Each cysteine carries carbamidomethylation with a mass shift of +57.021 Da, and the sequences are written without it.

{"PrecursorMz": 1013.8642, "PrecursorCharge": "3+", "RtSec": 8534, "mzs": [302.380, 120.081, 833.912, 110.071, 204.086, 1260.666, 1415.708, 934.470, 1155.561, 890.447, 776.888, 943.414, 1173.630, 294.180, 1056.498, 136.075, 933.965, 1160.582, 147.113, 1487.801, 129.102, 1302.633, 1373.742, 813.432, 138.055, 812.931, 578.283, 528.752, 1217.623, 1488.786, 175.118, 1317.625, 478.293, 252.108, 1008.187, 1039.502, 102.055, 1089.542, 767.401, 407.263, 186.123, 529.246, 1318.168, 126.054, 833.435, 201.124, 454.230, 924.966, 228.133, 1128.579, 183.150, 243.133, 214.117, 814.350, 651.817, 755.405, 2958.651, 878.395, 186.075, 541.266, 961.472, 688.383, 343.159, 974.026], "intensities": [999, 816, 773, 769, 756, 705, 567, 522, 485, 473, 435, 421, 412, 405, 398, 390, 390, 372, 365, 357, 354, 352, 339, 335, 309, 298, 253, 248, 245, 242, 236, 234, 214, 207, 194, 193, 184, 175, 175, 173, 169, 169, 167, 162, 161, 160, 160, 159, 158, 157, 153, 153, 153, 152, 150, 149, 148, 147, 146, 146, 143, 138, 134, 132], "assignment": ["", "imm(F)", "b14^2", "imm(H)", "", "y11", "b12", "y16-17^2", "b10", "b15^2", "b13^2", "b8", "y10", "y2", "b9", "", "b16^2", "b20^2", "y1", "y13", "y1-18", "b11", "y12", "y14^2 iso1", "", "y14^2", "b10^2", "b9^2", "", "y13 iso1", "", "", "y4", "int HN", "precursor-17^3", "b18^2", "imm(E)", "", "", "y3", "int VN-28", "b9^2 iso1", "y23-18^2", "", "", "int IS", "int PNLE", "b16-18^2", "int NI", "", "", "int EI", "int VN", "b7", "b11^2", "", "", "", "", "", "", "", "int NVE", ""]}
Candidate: DRDDVNVEIVFLHNISPNLELEALFK
Match probability: 0.99
Next best: none
PTMs: none | Elemental formula: C137H215N35O43 | Mass error: -0.2 ppm | Intensity explained: 73%

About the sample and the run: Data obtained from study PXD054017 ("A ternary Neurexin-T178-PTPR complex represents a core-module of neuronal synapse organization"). Species listed for the study: Mus musculus and Rattus norvegicus. Conditions of this sample: material: brain membrane fraction; treatment: none (input membranes); method: Q Exactive HF-X, HCD top25. For digestion, trypsin was used. These are HCD spectra.